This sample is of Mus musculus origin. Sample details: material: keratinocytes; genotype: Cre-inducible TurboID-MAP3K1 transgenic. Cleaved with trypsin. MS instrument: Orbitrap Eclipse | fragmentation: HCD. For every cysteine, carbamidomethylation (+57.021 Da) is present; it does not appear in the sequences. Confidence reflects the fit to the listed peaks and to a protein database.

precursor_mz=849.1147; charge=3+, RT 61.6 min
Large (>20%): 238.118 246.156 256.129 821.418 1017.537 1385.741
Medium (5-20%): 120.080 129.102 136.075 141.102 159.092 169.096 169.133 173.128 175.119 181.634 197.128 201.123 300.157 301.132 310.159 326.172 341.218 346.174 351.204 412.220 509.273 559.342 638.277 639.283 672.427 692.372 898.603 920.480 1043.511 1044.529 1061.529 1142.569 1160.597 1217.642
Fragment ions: 120.080: imm F, 136.075: imm Y, 141.102: internal PA-CO, 169.096: internal PA, 169.133: internal VP-CO, 173.128: a2, 175.119: y1, 197.128: internal VP, 201.123: b2, 238.118: internal PAS-H2O, 246.156: y2, 256.129: internal PAS, 300.157: internal AID, 326.172: internal PVE, 509.273: y9^2, 692.372: y6, 821.418: y7, 920.480: y8, 1017.537: y9, 1043.511: b12-H2O, 1061.529: b12, 1142.569: b13-H2O, 1160.597: b13, 1217.642: y11, 1385.741: y13
Peptide call: VTASGPGLSAYGVPASLPVEFAIDAR
Certainty: 0.90
Mods: none; Error: -0.1 ppm; Intensity explained: 73%; Bonds covered: 10 of 25; Protein's organism: Mus musculus